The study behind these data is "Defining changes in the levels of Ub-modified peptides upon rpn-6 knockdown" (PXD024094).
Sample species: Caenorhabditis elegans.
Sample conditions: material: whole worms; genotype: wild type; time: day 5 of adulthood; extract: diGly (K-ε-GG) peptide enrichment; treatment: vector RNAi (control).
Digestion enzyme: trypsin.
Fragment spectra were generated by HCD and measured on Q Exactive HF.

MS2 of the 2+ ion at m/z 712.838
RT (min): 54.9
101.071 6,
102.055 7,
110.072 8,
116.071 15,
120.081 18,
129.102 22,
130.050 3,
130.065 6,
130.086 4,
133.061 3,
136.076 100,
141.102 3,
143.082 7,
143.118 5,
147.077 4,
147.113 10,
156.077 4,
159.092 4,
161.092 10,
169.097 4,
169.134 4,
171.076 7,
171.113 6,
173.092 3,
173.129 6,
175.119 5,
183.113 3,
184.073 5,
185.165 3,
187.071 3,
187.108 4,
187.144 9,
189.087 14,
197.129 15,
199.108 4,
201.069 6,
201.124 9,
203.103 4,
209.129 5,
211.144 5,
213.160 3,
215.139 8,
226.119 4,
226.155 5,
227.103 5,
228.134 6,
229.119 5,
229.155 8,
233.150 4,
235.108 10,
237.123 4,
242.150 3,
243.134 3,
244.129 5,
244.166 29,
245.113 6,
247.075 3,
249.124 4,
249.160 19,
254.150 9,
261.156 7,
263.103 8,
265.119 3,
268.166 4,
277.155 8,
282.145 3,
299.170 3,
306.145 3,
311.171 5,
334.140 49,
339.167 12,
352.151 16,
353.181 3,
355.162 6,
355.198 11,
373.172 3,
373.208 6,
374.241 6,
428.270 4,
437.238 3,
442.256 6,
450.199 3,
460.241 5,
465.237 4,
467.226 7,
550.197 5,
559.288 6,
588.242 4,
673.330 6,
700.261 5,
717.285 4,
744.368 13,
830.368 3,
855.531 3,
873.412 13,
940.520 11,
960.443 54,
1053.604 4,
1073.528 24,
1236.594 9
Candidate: STYLSEANWEPK
Confidence in the match: confident
Close rivals: n/a
Chemical formula: C64H93N15O22 | Backbone bonds with an ion: 10 of 11 | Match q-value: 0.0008 | Source protein: PERMeable eggshell (perm-4, O44144) | Residues: 191-202 | Taxon: Caenorhabditis elegans | Specificity: one end was not made by the enzyme | Order not shown by the fragments: S1-T2
Assignments: {"102.055": "imm(E)", "129.102": "y(1)-H2O", "130.086": "y(1)-NH3", "136.076": "imm(Y)", "147.113": "y(1)", "159.092": "imm(W)", "161.092": "a(2)", "171.076": "b(2)-H2O", "173.129": "LS-CO internal", "183.113": "LS-H2O internal", "189.087": "b(2)", "199.108": "EP-CO internal", "201.124": "LS internal", "226.155": "y(2)-H2O", "227.103": "EP internal", "237.123": "TY-CO internal", "244.166": "y(2)", "249.160": "YL-CO internal", "265.119": "TY internal", "277.155": "YL internal", "334.140": "b(3)-H2O", "352.151": "b(3)", "355.198": "y(3)-H2O", "373.208": "y(3)", "437.238": "a(4)", "465.237": "b(4)", "559.288": "y(4)", "673.330": "y(5)", "744.368": "y(6)", "873.412": "y(7)", "960.443": "y(8)", "1073.528": "y(9)", "1236.594": "y(10)"}